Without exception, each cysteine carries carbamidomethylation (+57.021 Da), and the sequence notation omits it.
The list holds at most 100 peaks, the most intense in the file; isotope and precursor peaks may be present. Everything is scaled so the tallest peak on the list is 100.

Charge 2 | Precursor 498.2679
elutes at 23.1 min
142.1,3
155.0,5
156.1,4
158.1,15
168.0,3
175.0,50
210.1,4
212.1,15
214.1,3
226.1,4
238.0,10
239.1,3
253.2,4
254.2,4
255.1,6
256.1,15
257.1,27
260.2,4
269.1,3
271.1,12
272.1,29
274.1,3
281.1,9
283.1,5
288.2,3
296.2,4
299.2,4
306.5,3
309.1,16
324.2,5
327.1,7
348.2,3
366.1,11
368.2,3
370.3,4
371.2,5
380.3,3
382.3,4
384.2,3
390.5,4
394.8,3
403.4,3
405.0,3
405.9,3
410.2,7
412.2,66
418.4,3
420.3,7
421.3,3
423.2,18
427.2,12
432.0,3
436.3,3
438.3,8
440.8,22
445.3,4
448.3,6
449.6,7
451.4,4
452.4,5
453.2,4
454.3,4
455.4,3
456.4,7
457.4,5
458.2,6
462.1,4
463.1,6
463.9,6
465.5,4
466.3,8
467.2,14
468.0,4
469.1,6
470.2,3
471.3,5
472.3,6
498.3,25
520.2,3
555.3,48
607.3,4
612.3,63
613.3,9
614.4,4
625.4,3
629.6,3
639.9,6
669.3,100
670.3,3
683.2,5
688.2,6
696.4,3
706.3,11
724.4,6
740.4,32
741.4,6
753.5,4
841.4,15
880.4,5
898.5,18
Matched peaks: y1 +R 175.0 | y2 +P 272.1 | y3 +V 371.2 | y4 +S 458.2 | y5 +P 555.3 | y6 +G 612.3 | y7 +G 669.3 | y8 +A 740.4 | y9 +T 841.4 | y10 +G 898.5 | b2 +PG 155.0 | b3 +T 256.1 | b4 +A 327.1 | b5 +G 384.2 | b9 724.4 | y1-17 158.1 | y2-17 255.1 | y9-18^2 412.2 | y10-18 880.4 | y10-18^2 440.8 | b3-18 238.0 | b4-18 309.1 | b5-18 366.1 | b6-18 423.2 | b7-18 520.2 | b8-18 607.3 | b9-18 706.3 | a4 299.2 | y6+i 613.3 | y7+i 670.3 | y8+i 741.4
First choice: PGTAGGPSVPR [very high, 99%]
Modified residues: none | Formula: C42H70N14O14 | Error: +1.7 ppm | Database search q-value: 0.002 | Species: Mus musculus | Neutral mass: 994.521 Da

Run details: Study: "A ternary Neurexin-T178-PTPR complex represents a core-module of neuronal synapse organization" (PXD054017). The study covers Mus musculus and Rattus norvegicus. The sample: material: brain membrane fraction; treatment: affinity purification with anti-NRX1-3; method: Orbitrap Elite, CID top10. The peptides result from digestion with trypsin. The experiment used CID for fragmentation. Expect fragment mass errors of up to 0.5 m/z.